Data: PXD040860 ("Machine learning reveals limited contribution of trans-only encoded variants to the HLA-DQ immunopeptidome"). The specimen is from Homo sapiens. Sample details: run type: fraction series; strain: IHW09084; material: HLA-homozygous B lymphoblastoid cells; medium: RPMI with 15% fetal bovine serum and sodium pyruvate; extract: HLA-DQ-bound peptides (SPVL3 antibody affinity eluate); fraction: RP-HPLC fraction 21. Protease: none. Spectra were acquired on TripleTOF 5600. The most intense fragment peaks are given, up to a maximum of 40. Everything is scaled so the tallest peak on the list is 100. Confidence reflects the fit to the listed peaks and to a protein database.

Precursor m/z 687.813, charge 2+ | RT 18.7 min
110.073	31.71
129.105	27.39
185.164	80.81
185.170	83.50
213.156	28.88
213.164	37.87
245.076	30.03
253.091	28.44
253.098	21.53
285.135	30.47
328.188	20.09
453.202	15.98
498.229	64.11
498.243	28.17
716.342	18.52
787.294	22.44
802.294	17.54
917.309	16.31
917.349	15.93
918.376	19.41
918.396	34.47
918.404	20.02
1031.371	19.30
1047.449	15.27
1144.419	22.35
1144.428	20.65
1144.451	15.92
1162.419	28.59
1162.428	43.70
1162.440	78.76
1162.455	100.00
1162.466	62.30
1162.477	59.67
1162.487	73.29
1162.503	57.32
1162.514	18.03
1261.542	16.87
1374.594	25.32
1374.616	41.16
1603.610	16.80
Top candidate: LVDESDAFHDNL
How sure: confident, 99%
Formula: C59H87N15O23
Monoisotopic mass: 1373.6099 Da
Bond coverage: 6 of 11
Protein's organism: Homo sapiens
Observed mass: 1373.611 Da
Order not fixed by the main ion series: S5-D6, A7-F8, H9-L12
Labelled peaks:
110.07  imm(H)
185.16  a2
213.16  b2
328.19  b3
498.23  y4
716.34  y6
918.40  y8
1047.45  y9
1144.45  y10-H2O
1162.47  y10
1261.54  y11
1374.62  precursor